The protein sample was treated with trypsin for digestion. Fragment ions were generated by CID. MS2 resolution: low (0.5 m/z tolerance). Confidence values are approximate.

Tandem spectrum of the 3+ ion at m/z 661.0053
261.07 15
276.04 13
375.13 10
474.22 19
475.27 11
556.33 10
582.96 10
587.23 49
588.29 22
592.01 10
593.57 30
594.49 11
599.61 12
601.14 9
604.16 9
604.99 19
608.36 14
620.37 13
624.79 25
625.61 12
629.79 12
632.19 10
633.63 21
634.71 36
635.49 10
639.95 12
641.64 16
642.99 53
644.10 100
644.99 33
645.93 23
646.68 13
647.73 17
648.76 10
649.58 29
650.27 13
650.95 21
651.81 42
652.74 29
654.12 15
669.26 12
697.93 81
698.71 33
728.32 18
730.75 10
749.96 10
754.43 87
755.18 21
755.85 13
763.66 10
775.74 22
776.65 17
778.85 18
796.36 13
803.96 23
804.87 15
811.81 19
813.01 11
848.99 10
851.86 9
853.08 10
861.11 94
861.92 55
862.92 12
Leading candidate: IFNVLGETVDNLGPVDTR with a sodium ion in place of a proton (+21.982 Da) (unlocalised) 40%
Observed mass: 1979.994 Da
Marked peaks:
261.07 15 b2
276.04 13 y2
375.13 10 b3
474.22 19 b4
475.27 11 ?
556.33 10 ?
582.96 10 ?
587.23 49 y5 or b5
588.29 22 ?
592.01 10 ?
593.57 30 y11^2
594.49 11 ?
599.61 12 ?
601.14 9 ?
604.16 9 ?
604.99 19 ?
608.36 14 ?
620.37 13 ?
624.79 25 ?
625.61 12 ?
629.79 12 ?
632.19 10 ?
633.63 21 ?
634.71 36 ?
635.49 10 ?
639.95 12 ?
641.64 16 ?
642.99 53 ?
644.10 100 y6
644.99 33 y6+i
645.93 23 ?
646.68 13 ?
647.73 17 ?
648.76 10 ?
649.58 29 ?
650.27 13 ?
650.95 21 ?
651.81 42 ?
652.74 29 ?
654.12 15 ?
669.26 12 y12^2 or b12^2
697.93 81 y13^2 or b13^2
698.71 33 ?
728.32 18 ?
730.75 10 ?
749.96 10 ?
754.43 87 y14^2
755.18 21 ?
755.85 13 ?
763.66 10 ?
775.74 22 ?
776.65 17 ?
778.85 18 ?
796.36 13 ?
803.96 23 y15^2
804.87 15 ?
811.81 19 ?
813.01 11 ?
848.99 10 ?
851.86 9 ?
853.08 10 ?
861.11 94 y16^2
861.92 55 ?
862.92 12 ?